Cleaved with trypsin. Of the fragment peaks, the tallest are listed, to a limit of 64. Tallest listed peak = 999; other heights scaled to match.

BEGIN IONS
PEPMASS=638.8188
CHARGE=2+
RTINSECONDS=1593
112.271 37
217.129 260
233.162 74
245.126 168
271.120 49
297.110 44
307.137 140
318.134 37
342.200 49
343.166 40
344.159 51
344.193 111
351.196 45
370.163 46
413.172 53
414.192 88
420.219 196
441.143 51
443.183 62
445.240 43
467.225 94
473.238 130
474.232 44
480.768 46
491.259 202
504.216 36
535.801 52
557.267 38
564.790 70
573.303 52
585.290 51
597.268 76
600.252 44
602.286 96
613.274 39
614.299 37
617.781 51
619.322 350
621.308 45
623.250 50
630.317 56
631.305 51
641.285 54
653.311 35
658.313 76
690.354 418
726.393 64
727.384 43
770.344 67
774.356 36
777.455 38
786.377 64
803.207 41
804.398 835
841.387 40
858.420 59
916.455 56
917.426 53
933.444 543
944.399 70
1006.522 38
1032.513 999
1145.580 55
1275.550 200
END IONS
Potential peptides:
1. MIVENAQALC[+57.0215]K: 99%
Theoretical neutral mass: 1275.6315 Da
Matched intensity: 67%
Cleavages seen: 9 of 10
Precursor neutral mass: 1275.623 Da
Residues whose order the peaks leave open: C10-K11
Peak annotations: {"b2": 245.126, "y2": 307.137, "int(IVE)": 342.200, "b3": 344.193, "y3": 420.219, "int(ENAQ)": 443.183, "y8++": 467.225, "b4": 473.238, "y4-NH3": 474.232, "y4": 491.259, "y10-NH3++": 564.790, "y10++": 573.303, "y5-NH3": 602.286, "y5": 619.322, "precursor-NH3++": 630.317, "b6-NH3": 641.285, "b6": 658.313, "y6": 690.354, "b7": 786.377, "y7": 804.398, "y8": 933.444, "y9": 1032.513, "y10": 1145.580}